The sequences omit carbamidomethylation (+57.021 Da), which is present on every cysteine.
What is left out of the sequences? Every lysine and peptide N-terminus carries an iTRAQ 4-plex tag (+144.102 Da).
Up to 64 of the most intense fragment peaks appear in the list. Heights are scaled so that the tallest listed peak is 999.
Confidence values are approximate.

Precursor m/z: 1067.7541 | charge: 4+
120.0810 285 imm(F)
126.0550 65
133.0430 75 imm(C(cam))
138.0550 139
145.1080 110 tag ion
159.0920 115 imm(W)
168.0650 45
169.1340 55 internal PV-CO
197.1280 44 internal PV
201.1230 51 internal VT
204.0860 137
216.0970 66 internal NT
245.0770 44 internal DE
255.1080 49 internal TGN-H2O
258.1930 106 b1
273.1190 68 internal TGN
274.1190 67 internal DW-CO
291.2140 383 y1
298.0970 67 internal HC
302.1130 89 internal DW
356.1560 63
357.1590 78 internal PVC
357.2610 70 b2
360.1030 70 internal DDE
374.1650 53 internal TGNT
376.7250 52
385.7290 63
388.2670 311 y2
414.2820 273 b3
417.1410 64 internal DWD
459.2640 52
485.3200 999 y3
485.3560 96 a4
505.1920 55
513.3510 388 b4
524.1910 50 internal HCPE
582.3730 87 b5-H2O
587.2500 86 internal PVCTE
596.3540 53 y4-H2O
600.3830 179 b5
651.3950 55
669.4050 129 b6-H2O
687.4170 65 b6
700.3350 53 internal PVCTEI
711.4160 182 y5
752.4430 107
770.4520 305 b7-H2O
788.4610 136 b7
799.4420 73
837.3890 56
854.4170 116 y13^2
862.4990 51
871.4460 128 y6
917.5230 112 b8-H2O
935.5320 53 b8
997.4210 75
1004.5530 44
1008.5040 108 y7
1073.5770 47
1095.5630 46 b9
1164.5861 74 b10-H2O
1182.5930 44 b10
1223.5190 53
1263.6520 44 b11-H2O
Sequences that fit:
  LVGVSSTFCSVTGNTVDWDDEFPVCTEIHCPEPPK, almost certain
Modifications: only the fixed ones | Formula: C181[13C]6H283N45[15N]2O61S3 | Calculated mass: 4266.9792 Da | Precursor mass error: +1.9 ppm | Matched intensity: 83% | Cleavages seen: 17 of 34 | Organism: Mus musculus | Measured neutral mass: 4266.987 Da | Order not shown by the fragments: V11-F22, P23-I28, P31-E32

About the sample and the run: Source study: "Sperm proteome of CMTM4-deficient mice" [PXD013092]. The sample originates from Mus musculus. Conditions of this sample: material: sperm; itraq mix: Cmtm4 knockout and wild type. Digestion of the proteins employed trypsin. Mass spectrometer: Q Exactive.